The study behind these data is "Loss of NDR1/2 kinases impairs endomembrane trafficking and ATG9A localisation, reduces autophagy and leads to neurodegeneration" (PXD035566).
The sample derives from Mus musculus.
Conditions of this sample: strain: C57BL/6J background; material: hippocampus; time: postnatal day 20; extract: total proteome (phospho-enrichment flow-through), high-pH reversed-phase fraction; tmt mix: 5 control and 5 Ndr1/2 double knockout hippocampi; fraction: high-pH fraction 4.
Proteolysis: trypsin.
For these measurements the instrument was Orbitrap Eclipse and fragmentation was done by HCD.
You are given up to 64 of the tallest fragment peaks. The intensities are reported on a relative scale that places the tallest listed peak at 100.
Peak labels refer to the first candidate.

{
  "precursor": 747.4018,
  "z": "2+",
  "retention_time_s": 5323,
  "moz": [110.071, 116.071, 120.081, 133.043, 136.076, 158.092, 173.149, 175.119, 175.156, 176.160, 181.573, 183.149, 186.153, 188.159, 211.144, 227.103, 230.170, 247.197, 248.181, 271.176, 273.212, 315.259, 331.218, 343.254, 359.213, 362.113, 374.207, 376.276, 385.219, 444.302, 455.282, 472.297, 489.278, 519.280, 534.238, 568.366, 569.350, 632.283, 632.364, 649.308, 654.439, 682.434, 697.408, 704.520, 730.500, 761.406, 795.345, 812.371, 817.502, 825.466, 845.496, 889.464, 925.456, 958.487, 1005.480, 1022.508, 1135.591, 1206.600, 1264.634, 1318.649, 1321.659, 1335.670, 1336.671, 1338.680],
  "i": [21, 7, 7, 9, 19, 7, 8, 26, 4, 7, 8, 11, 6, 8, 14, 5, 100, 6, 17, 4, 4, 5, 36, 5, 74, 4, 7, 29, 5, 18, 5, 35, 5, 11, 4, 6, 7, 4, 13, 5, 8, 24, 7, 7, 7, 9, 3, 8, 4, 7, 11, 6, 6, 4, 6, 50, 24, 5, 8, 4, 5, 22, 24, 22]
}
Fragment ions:
175.119  y1 +R
489.278  y5
649.308  y6 +C[Carbamidomethyl]
812.371  y7 +Y
925.456  y8 +L
1022.508  y9 +P
1135.591  y10 +L
359.213  b1 +[TMT6plex]-E
472.297  b2 +L
569.350  b3 +P
682.434  b4 +L
845.496  b5 +Y
1206.600  b9
158.092  y1-NH3
271.176  y2-NH3
385.219  y4-NH3
632.283  y6-NH3
795.345  y7-NH3
1005.480  y9-NH3
331.218  a1
444.302  a2
654.439  a4
817.502  a5
183.149  int(LP-CO)
211.144  int(LP)
362.113  int(C[Carbamidomethyl]SGG)
374.207  int(PLY)
534.238  int(PLYC[Carbamidomethyl])
133.043  immonium C(cam)
136.076  immonium Y
230.170  cleaved tag
Best match: [TMT6plex]-ELPLYC[Carbamidomethyl]SGGLR
Probability correct: 99%
Competing matches: nothing close
Modifications: a TMT 6/10/11-plex tag on the N-terminus and carbamidomethylation on C6
Molecular formula: C63[13C]4H109N16[15N]O19S
Calculated mass: 1492.7911 Da
Precursor mass error: -1.4 ppm
Intensity explained: 63%
Cleavages seen: 8 of 10
Protein: Beclin-1 (Becn1, O88597)
Protein's organism: Mus musculus
Neutral mass: 1492.789 Da